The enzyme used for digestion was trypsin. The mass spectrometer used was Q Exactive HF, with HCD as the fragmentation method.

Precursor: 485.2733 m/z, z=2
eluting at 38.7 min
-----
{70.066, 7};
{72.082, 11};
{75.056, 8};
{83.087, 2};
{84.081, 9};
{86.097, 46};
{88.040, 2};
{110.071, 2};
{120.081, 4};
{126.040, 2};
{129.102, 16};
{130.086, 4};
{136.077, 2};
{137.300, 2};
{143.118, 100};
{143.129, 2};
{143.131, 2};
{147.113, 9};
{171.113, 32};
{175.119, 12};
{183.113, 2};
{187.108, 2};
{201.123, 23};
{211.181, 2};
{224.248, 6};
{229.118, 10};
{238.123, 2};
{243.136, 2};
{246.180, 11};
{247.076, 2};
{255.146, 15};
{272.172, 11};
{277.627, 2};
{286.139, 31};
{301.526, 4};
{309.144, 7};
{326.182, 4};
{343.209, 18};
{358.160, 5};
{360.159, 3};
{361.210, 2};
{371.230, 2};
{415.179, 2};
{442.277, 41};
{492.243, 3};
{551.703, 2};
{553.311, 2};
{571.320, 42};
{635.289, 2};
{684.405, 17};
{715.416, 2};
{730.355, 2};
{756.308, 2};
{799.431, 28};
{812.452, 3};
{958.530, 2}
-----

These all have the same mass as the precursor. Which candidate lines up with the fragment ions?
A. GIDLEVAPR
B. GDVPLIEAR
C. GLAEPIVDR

The answer is A, GIDLEVAPR.

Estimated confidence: secure, 99%
Peak annotations:
immonium P	70.066
immonium V	72.082
immonium L/I	86.097
immonium D	88.040
a2	143.118
b2	171.113
y1	175.119
int(ID-CO)	201.123
int(ID)	229.118
int(LE)	243.136
y2-NH3	255.146
y2	272.172
b3	286.139
y3-NH3	326.182
y3	343.209
int(DLE)	358.160
y4	442.277
y5-H2O	553.311
y5	571.320
y6	684.405
y7	799.431